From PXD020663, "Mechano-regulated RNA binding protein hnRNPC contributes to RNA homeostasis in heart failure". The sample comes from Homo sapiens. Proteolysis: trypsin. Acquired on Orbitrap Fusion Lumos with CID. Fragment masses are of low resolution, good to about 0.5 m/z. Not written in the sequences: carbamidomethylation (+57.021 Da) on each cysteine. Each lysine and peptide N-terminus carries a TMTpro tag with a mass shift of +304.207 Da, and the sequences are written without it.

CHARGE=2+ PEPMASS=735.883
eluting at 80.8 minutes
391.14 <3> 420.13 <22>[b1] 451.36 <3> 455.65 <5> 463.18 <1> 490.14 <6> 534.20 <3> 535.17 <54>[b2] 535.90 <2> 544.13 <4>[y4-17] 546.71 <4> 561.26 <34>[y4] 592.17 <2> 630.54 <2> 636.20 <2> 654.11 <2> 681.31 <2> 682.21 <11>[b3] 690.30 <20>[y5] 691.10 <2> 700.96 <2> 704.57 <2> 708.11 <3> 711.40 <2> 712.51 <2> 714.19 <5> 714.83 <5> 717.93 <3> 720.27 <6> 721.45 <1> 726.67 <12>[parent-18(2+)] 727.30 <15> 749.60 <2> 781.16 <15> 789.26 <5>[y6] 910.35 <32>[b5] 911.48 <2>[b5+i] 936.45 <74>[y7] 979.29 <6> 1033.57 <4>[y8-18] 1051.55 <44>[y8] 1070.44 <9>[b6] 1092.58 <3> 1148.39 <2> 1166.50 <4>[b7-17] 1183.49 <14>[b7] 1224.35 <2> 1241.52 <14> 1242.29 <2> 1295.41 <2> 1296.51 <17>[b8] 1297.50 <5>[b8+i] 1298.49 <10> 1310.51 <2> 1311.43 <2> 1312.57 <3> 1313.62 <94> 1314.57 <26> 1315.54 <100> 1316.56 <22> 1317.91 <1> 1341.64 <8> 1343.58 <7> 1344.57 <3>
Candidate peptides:
- DDFVECLLR - 0.99
Mods: only the fixed ones
Molecular formula: C58[13C]7H104N14[15N]2O20S
Calculated monoisotopic mass: 1469.7509 Da
Intensity explained: 47%
Bond coverage: 8 of 8
Source protein: NADH dehydrogenase [ubiquinone] iron-sulfur protein 5 (NDUFS5, O43920)
Species: Homo sapiens
Precursor neutral mass: 1469.751 Da
Residues whose order the peaks leave open: none